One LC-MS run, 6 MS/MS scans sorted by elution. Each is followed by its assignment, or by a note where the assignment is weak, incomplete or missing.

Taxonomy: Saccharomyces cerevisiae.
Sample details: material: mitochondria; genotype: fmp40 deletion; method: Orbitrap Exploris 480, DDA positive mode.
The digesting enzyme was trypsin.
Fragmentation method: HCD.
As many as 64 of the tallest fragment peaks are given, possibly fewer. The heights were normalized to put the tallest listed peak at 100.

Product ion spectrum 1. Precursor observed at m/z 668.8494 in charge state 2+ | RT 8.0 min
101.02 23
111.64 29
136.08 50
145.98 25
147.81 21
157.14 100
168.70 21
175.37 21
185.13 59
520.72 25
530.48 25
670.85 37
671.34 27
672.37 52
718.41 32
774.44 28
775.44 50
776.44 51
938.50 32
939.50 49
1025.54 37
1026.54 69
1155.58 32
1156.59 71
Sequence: no peptide assigned
Measured neutral mass: 1335.684 Da

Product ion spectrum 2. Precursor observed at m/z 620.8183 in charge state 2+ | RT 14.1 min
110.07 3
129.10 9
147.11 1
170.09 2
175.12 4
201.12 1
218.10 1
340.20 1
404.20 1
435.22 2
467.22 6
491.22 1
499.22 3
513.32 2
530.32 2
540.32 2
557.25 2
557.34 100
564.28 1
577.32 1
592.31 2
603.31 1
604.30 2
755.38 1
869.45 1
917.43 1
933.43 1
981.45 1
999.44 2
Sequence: LKEDYPQYGK
Reliability: fairly high, 90%
PTMs: none; Monoisotopic mass: 1239.6136 Da; Matched intensity: 12%; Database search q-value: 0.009; Protein: Uncharacterized protein YMR130W (YMR130W, Q04223); Taxon: Saccharomyces cerevisiae; Measured neutral mass: 1239.622 Da; Residues the ladder does not order: E3-D4, P6-G9
Explained peaks: 147.11 = y1, 592.31 = y5, 755.38 = y6, 999.44 = y8, 564.28 = y9^2+, 129.10 = y1-18, 981.45 = y8-18, 491.22 = y8-18^2+

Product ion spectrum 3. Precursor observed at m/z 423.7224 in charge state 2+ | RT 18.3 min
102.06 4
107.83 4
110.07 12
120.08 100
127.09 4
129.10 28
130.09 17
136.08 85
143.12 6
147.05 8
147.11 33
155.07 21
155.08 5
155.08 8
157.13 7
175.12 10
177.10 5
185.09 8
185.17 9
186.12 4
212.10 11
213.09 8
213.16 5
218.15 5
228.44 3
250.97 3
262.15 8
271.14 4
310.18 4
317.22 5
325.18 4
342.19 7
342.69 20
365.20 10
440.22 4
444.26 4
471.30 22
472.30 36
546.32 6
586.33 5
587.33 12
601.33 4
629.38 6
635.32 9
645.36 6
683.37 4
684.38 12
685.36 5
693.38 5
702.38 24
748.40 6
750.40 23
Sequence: no peptide assigned
Measured neutral mass: 845.430 Da

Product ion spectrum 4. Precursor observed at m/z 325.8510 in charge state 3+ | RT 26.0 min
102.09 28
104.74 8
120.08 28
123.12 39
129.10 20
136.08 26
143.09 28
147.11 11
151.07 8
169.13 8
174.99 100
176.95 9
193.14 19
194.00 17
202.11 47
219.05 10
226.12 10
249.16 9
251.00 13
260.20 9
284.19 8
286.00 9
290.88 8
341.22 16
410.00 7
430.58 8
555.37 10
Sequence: unassigned
Measured neutral mass: 974.531 Da

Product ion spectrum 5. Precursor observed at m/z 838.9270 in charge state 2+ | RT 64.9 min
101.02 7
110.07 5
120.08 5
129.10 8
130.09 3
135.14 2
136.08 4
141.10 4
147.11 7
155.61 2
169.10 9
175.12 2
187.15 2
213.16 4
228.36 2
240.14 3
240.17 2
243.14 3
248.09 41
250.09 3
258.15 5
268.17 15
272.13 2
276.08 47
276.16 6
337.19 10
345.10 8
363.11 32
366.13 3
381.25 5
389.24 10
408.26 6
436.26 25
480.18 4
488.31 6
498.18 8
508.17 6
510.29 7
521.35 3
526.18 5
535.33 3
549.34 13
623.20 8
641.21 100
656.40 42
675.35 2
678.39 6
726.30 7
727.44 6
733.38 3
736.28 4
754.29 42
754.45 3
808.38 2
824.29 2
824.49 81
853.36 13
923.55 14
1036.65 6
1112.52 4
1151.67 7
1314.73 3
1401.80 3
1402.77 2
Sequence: unassigned
Measured neutral mass: 1675.839 Da

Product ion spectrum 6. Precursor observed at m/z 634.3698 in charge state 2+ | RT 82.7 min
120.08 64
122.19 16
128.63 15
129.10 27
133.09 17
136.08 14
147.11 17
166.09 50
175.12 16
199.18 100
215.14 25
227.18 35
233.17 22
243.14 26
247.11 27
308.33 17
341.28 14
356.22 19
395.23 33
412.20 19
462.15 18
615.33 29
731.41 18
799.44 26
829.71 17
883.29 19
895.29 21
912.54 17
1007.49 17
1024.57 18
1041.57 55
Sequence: IIEIFSAVFTK
Reliability: medium, 80%
Measured neutral mass: 1266.725 Da
Explained peaks: 147.11 = y1, 395.23 = y3, 799.44 = y7, 912.54 = y8, 1041.57 = y9, 227.18 = b2, 356.22 = b3, 129.10 = y1-18, 199.18 = a2, 215.14 = int IE-28, 243.14 = int IE, 120.08 = F immonium